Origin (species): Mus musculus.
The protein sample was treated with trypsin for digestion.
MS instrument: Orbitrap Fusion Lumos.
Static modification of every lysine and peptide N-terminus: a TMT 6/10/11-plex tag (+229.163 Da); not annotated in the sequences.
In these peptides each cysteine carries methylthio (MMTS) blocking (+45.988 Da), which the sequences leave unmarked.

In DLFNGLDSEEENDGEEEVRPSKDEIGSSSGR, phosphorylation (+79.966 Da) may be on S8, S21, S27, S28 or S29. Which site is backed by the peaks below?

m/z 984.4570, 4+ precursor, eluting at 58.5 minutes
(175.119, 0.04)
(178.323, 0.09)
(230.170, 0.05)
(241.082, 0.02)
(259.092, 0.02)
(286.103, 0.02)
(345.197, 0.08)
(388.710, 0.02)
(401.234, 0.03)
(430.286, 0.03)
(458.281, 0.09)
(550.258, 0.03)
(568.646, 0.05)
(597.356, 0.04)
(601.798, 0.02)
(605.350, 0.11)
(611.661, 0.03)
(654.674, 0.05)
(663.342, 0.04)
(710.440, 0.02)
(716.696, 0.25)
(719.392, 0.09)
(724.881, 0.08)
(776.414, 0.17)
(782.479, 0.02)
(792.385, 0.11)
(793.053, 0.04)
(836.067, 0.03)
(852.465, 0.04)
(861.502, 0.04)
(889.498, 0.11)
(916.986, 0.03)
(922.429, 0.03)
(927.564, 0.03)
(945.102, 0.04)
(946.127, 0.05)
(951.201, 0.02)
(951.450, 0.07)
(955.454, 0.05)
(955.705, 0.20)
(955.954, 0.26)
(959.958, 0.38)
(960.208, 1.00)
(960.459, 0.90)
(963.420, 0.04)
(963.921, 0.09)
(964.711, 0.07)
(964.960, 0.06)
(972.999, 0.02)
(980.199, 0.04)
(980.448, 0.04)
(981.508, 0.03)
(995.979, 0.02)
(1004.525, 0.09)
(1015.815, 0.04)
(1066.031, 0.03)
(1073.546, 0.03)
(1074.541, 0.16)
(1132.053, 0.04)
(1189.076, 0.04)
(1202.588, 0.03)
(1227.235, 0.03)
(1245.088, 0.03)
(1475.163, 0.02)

site: S8 | peptide: DLFNGLDS(+79.97)EEENDGEEEVRPSKDEIGSSSGR. Judged by y14+++ at 568.646, y18+++ at 716.696 and y12++ at 724.881, the fit is to S8 and not to S21. Modification at S8 explains y18+++ at 716.696, y12++ at 724.881 and y8 at 792.385; modification at S27 does not. The evidence from y18+++ at 716.696, y12++ at 724.881 and y8 at 792.385 fits S8 and not S28.

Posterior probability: 0.99
Peak labels: 175.119 = y1; 230.170 = tag ion; 241.082 = int. EE-H2O; 259.092 = int. EE; 345.197 = b1; 430.286 = a2; 458.281 = b2; 550.258 = y6; 568.646 = y14+++; 605.350 = b3; 611.661 = y15+++; 654.674 = y16+++; 663.342 = y7; 716.696 = y18+++; 719.392 = b4; 724.881 = y12++; 776.414 = b5; 792.385 = y8; 793.053 = y20+++; 836.067 = y21+++; 852.465 = y14++; 861.502 = a6; 889.498 = b6; 916.986 = y15++; 959.958 = p-H3PO4++++; 960.208 = p-H3PO4++++ 13C; 960.459 = p-H3PO4++++ 13C2; 972.999 = y16-NH3++; 980.199 = p-NH3++++; 980.448 = p-NH3++++ 13C; 981.508 = y16++; 1004.525 = b7; 1066.031 = y18-NH3++; 1073.546 = b8-H3PO4; 1074.541 = y18++; 1132.053 = y19++; 1189.076 = y20++; 1202.588 = b9-H3PO4; 1245.088 = y21-NH3++